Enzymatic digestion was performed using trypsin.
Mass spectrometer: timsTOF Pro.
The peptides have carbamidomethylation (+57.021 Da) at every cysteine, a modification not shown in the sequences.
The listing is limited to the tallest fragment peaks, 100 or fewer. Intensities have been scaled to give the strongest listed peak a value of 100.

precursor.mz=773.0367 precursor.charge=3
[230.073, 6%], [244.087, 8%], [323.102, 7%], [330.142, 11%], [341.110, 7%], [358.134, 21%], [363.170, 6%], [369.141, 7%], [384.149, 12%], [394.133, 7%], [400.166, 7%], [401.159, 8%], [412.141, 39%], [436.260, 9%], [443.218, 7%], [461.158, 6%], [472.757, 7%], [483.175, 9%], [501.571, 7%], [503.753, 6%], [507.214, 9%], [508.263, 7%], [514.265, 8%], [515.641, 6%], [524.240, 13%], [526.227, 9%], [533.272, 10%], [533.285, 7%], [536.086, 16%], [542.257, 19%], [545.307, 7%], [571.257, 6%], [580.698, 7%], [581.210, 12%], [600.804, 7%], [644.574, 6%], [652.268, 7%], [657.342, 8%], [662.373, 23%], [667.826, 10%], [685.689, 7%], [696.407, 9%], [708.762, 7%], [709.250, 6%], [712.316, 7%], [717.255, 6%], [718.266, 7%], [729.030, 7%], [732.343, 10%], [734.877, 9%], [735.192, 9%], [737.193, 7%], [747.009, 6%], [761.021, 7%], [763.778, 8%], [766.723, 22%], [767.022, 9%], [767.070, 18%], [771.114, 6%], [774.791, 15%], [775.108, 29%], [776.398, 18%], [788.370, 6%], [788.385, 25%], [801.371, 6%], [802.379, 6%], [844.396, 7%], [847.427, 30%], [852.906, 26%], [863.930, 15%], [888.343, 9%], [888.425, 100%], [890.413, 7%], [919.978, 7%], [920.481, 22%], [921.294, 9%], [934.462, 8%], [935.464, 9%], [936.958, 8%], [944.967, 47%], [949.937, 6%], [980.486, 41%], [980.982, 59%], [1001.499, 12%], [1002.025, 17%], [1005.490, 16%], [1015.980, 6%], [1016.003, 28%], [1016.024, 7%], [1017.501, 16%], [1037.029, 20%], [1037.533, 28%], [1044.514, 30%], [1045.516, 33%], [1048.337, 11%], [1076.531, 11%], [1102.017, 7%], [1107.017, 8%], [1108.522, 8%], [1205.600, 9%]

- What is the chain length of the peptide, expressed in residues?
  Length: 22 residues.

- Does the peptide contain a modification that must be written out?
  No, none to report.

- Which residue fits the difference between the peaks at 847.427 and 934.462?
  The spacing comes out at 87.035. That corresponds to serine (S), residue mass 87.032.

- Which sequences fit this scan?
  NDGAALAELEEQAASADKPNFR
Match probability: 99%
Runners-up: none found

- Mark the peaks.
  b2 at 230.07 | b4-17 at 341.11 | b4 at 358.13 | b5-17 at 412.14 | b6-18 at 524.24 | y4 at 533.29 | b6 at 542.26 | parent-18^3 at 767.02 | y6 at 776.40 | y14^2 at 788.39 | y15-17^2 at 844.40 | y7 at 847.43 | y15^2 at 852.91 | y16^2 at 888.43 | y8 at 934.46 | y8 M+1 at 935.46 | y17^2 at 944.97 | y18^2 at 980.49 | y18^2 M+1 at 980.98 | y19^2 at 1016.00 | y20^2 at 1044.51 | y10 at 1076.53 | y21^2 at 1102.02

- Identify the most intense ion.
  It is y16^2 at m/z 888.425: the last 16 residues (AELEEQAASADKPNFR), charge 2+.

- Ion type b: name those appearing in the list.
  b2, b4 and b6.

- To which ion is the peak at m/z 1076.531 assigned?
  The ion y10 accounts for m/z 1076.531: the last 10 residues (AASADKPNFR), charge 1+.